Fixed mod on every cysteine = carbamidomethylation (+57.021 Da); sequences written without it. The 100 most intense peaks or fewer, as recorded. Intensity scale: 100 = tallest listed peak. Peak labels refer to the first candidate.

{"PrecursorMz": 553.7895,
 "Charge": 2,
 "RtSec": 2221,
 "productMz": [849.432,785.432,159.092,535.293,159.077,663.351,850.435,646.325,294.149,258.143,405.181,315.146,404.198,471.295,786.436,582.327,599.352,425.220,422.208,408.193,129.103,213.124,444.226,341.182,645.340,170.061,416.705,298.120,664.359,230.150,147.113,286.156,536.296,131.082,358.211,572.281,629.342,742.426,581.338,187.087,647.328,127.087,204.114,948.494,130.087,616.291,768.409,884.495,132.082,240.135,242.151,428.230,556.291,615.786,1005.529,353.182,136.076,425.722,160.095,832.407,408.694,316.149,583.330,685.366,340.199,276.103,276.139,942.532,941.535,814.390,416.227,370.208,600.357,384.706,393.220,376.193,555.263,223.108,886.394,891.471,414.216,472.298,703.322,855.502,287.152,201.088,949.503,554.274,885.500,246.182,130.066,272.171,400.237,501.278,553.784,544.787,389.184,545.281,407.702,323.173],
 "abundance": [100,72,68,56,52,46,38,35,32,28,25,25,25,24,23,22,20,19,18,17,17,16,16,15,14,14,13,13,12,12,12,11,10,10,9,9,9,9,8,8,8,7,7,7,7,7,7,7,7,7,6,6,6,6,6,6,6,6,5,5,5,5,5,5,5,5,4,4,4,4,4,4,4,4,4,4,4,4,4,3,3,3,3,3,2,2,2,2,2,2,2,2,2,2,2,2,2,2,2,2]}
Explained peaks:
m/z 129.10: y1-H2O
m/z 130.09: y1-NH3
m/z 131.08: a2
m/z 147.11: y1
m/z 159.08: b2
m/z 159.09: Imm-W
m/z 160.10: Imm-W isotope
m/z 230.15: a3
m/z 240.14: b3-H2O
m/z 242.15: internal-QI
m/z 258.14: b3
m/z 276.10: internal-QM[+15.9949]
m/z 276.14: y2-H2O
m/z 286.16: internal-VW
m/z 287.15: internal-WQ-CO
m/z 294.15: y2
m/z 315.15: internal-WQ
m/z 316.15: internal-WQ isotope
m/z 358.21: y3-CH4SO
m/z 370.21: internal-QIQ
m/z 389.18: internal-IQM[+15.9949]
m/z 393.22: y6-CH4SO++
m/z 404.20: y3-H2O
m/z 405.18: y3-NH3
m/z 414.22: internal-VWQ
m/z 416.71: y6-NH3++
m/z 422.21: y3
m/z 425.22: y6++
m/z 425.72: y6++ isotope
m/z 428.23: internal-WQI
m/z 444.23: b4
m/z 471.30: y4-CH4SO
m/z 472.30: y4-CH4SO isotope
m/z 535.29: y4
m/z 536.30: y4 isotope
m/z 544.79: precursor-H2O++
m/z 545.28: precursor-NH3++
m/z 553.78: precursor++
m/z 556.29: internal-WQIQ
m/z 572.28: b5
m/z 599.35: y5-CH4SO
m/z 600.36: y5-CH4SO isotope
m/z 646.33: y5-NH3
m/z 647.33: y5-NH3 isotope
m/z 663.35: y5
m/z 664.36: y5 isotope
m/z 685.37: b6
m/z 785.43: y6-CH4SO
m/z 786.44: y6-CH4SO isotope
m/z 832.41: y6-NH3
m/z 849.43: y6
m/z 850.44: y6 isotope
m/z 884.50: y7-CH4SO
m/z 885.50: y7-CH4SO isotope
m/z 948.49: y7
m/z 949.50: y7 isotope
m/z 1005.53: y8
Ranking:
- TGVWQIQM[+15.9949]K, 99%
Calculated monoisotopic mass: 1105.5590 Da
Mass error: +4.9 ppm
Explained intensity: 78%
Bonds covered: 8 of 8
Species: Homo sapiens

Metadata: Organism(s): Homo sapiens. Cleaved with trypsin. Fragment ions were generated by HCD.